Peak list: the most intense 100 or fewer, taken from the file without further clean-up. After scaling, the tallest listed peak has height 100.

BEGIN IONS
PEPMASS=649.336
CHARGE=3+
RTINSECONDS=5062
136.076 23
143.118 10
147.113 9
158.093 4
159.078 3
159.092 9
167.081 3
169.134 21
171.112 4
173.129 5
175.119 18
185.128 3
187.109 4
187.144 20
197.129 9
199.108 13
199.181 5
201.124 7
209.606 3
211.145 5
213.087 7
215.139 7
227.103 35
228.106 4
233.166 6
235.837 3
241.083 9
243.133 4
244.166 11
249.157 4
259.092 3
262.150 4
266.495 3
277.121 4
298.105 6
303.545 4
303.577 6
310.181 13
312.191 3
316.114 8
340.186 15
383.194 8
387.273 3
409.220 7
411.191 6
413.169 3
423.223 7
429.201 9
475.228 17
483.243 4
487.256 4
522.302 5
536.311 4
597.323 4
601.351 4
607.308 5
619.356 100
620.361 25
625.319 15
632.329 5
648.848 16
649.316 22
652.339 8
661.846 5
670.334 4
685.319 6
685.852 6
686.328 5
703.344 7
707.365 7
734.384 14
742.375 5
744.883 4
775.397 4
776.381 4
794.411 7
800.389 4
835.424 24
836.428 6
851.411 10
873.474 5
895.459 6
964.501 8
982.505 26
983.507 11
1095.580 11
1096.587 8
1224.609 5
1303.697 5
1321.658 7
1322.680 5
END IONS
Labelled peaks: [(143.118, "internal GL-CO"), (158.093, "y1-NH3"), (169.134, "internal PV-CO"), (171.112, "internal GL"), (175.119, "y1"), (197.129, "internal PV"), (199.108, "internal PE-CO"), (211.145, "internal LP"), (213.087, "internal DP"), (215.139, "internal EL-CO"), (227.103, "internal PE"), (228.106, "internal PE isotope"), (241.083, "b2-H2O"), (243.133, "internal EL"), (259.092, "b2"), (262.150, "y2"), (298.105, "b3-H2O"), (310.181, "y5 2+"), (316.114, "b3"), (340.186, "internal PEL"), (409.220, "y3"), (411.191, "b4-H2O"), (423.223, "internal PVPE"), (429.201, "b4"), (483.243, "y8-NH3 2+"), (487.256, "internal PELF"), (522.302, "y4"), (536.311, "internal PVPEL"), (597.323, "a6"), (601.351, "y5-H2O"), (607.308, "b6-H2O"), (619.356, "y5"), (620.361, "y5 isotope"), (625.319, "b6"), (652.339, "y11-H2O 2+"), (734.384, "y6"), (835.424, "y7"), (836.428, "y7 isotope"), (851.411, "b8"), (964.501, "b9"), (982.505, "y8"), (983.507, "y8 isotope"), (1095.580, "y9"), (1096.587, "y9 isotope"), (1224.609, "y10")]
Possible sequences:
1. EEGLPVPELFTDPLFSR (99%)
Formula: C90H136N20O28
Bond coverage: 14 of 16
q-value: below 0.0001
Source protein: Peroxisomal carnitine O-octanoyltransferase (CROT, O19094)
Taxon: Bos taurus
Order taken from the database: P5-V6

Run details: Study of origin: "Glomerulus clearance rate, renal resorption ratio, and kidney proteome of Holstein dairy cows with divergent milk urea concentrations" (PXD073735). Source organism: Bos taurus. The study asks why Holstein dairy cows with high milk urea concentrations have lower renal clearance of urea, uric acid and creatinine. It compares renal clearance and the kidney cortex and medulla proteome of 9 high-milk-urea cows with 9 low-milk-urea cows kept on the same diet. Sample conditions: strain: German Holstein; material: kidney cortex and medulla; medium: total mixed ration, 15% crude protein. The sample was digested using trypsin. Measurements were performed with Q Exactive HF as the instrument.